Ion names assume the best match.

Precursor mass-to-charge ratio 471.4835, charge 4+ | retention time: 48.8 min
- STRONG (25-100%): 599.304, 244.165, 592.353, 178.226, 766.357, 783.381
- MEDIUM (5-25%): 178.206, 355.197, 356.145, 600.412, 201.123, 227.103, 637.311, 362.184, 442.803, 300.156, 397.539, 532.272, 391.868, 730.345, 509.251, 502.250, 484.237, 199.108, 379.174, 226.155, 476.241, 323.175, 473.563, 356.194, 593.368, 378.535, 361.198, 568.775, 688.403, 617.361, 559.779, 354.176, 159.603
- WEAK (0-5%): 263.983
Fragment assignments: 244.165 y2 +PK | 502.250 y4 +EE | 599.304 y5 +P | 300.156 y5^2+ | 730.345 y6 +M | 783.381 b6 | 226.155 y2-H2O | 355.197 y3-H2O | 484.237 y4-H2O | 361.198 b3-H2O | 362.184 b3-NH3 | 509.251 b4-NH3 | 637.311 b5-NH3 | 766.357 b6-NH3 | 568.775 b8-NH3^2+ | 199.108 internal PE-CO | 227.103 internal PE | 356.145 internal PEE
Rank 1: QLHFQEK[GG]QMPEEPK
Estimated confidence: 90%
Alternative assignments: none in contention
Share of listed intensity explained: 60%
Bonds covered: 5 of 13
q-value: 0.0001
From protein: SEC23-interacting protein (SEC23IP, Q9Y6Y8)
Taxon: Homo sapiens
Measured neutral mass: 1881.905 Da
Stretches of unproven order: Q1-E6, K7-Q8, P13-K14

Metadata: The specimen is from Homo sapiens. Sample details: strain: HEK293T; material: cells; genotype: mysterin RING finger mutant (H4014N) overexpression; extract: K-ε-GG ubiquitin remnant peptide enrichment. The protein sample was treated with trypsin for digestion. For these measurements the instrument was Orbitrap Fusion Lumos and fragmentation was done by HCD.